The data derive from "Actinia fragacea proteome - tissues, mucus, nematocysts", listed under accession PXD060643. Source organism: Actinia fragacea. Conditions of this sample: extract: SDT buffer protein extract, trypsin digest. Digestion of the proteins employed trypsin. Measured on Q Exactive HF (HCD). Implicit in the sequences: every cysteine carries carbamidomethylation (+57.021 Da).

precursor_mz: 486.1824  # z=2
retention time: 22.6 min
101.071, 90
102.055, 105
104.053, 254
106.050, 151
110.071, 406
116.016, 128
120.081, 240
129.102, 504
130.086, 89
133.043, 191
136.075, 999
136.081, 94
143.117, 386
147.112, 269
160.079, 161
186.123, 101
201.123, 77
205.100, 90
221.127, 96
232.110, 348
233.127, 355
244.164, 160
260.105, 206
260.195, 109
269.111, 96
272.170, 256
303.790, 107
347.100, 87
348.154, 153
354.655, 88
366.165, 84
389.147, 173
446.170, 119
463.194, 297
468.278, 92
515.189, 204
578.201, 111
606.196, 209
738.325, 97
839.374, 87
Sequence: CVEGCPYS [almost certain]
Modifications: only the fixed ones | Molecular formula: C39H58N10O15S2 | Theoretical neutral mass: 970.3525 Da | Error: -2.3 ppm | Matched intensity: 39% | From protein: ZP domain-containing protein-like isoform X1 (LOC116301747, A0A6P8IIX6) | Neutral mass: 970.350 Da | Order not fixed by the main ion series: C1-V2
Peak identities:
* 102.055 = immonium E
* 106.050 = y1
* 133.043 = a1
* 136.075 = immonium Y
* 232.110 = a2
* 260.105 = b2
* 269.111 = y2
* 347.100 = internal-EGC
* 348.154 = y3-H2O
* 366.165 = y3
* 389.147 = b3
* 446.170 = b4
* 578.201 = a5
* 606.196 = b5